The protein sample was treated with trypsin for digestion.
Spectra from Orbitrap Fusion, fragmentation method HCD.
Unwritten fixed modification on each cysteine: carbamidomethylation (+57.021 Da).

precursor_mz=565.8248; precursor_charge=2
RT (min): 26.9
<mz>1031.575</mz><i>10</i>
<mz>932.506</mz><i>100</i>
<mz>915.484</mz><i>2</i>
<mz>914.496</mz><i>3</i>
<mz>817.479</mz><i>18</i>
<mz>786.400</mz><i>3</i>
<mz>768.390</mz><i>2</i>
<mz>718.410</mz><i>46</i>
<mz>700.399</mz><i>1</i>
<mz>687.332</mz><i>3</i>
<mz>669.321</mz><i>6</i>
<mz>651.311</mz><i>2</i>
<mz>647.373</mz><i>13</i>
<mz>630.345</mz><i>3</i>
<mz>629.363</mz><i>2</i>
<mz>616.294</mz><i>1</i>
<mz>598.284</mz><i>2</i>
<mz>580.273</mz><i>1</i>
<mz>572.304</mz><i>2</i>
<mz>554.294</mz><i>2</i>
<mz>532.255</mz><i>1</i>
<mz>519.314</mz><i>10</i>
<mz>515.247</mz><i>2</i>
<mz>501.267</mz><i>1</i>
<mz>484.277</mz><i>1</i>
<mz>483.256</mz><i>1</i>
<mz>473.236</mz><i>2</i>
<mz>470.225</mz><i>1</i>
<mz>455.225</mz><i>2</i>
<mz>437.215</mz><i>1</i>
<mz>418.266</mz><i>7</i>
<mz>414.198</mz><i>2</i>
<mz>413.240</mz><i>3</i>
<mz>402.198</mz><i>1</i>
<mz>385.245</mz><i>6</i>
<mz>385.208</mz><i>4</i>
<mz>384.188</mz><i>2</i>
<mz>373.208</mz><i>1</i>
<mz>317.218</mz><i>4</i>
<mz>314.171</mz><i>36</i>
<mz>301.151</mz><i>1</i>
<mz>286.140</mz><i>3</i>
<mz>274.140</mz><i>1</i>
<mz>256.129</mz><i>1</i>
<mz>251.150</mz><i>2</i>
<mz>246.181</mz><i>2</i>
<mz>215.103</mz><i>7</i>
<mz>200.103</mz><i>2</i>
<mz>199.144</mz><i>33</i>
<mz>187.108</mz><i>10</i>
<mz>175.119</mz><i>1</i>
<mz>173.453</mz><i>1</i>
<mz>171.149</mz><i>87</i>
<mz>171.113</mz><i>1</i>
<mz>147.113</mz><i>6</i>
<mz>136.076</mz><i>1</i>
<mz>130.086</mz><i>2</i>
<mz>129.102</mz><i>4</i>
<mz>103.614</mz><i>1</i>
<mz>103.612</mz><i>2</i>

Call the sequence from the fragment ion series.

The precursor ion at m/z 565.8248 carries charge 2+, so its neutral mass is 1129.635 Da.

y ions, from the C-terminus, starting at water plus a proton (19.018):
y1 147.113: +128.095 = K
y2 246.181: +99.068 = V
y3 317.218: +71.037 = A
y4 418.266: +101.048 = T
y5 519.314: +101.048 = T
y6 647.373: +128.059 = Q
y7 718.410: +71.037 = A
y8 817.479: +99.069 = V
y9 932.506: +115.027 = D
y10 1031.575: +99.069 = V
Subtracting the last y ion from MH+: 99.07 = V

From a start of one proton (1.007), the b ions read from the N-terminal end:
b2 199.144: +198.137 = a mass that would fit V + V
b3 314.171: +115.027 = D
b4 413.240: +99.069 = V
b5 484.277: +71.037 = A

The assignment is VVDVAQTTAVK, and calculation gives its mass as 1129.634 Da.

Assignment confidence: 0.99
Ion assignments: y1 (147.113); y2 (246.181); y3 (317.218); y4 (418.266); y5 (519.314); y6 (647.373); y7 (718.410); y8 (817.479); y9 (932.506); y10 (1031.575); b2 (199.144); b3 (314.171); b4 (413.240); b5 (484.277); y1-H2O (129.102); y1-NH3 (130.086); y6-H2O (629.363); y6-NH3 (630.345); y7-H2O (700.399); y9-H2O (914.496); y9-NH3 (915.484); a2 (171.149); a4 (385.245); internal-VA (171.113); internal-VD-CO (187.108); internal-AQ (200.103); internal-VD (215.103); internal-TTA-H2O (256.129); internal-TTA (274.140); internal-DVA (286.140); internal-AQT (301.151); internal-TTAV (373.208); internal-VDVA (385.208); internal-AQTT (402.198); internal-DVAQ (414.198)